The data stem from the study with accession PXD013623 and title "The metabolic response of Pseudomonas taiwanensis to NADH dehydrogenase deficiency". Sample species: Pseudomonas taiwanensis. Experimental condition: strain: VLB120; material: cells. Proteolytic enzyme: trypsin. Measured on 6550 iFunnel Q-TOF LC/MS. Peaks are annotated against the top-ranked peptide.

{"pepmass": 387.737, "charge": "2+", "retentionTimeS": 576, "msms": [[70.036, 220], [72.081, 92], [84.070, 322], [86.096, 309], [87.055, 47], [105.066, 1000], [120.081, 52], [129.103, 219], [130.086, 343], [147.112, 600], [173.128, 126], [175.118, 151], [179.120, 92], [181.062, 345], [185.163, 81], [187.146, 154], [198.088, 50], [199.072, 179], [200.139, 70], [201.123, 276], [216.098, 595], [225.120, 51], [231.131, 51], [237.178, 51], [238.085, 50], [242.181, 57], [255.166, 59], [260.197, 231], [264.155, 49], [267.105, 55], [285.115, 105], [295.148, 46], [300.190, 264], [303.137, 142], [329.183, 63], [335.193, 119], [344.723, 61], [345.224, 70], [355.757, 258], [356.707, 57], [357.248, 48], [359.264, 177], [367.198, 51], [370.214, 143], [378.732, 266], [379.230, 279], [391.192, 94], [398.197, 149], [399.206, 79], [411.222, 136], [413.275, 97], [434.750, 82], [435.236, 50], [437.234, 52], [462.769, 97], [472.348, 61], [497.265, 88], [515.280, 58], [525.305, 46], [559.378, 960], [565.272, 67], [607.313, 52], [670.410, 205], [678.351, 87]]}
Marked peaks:
mz,ion
147.112,y1 +K
260.197,y2 +I
359.264,y3 +V
472.348,y4 +I
559.378,y5 +S
216.098,b2 +SQ
515.280,b5 +SIV
129.103,y1-H2O
130.086,y1-NH3
670.410,y6-NH3
198.088,b2-H2O
199.072,b2-NH3
285.115,b3-H2O
398.197,b4-H2O
497.265,b5-H2O
378.732,prec-H2O++
379.230,prec-NH3++
173.128,internal SI-CO
201.123,internal SI
300.190,internal SIV
329.183,internal QSI
413.275,internal SIVI
72.081,imm(V)
86.096,imm(L/I)
Peptide candidates:
1) SQSIVIK [98%]
Chemical formula: C34H63N9O11; Monoisotopic mass: 773.4647 Da; Species: Pseudomonas taiwanensis; Stretches of unproven order: S1-Q2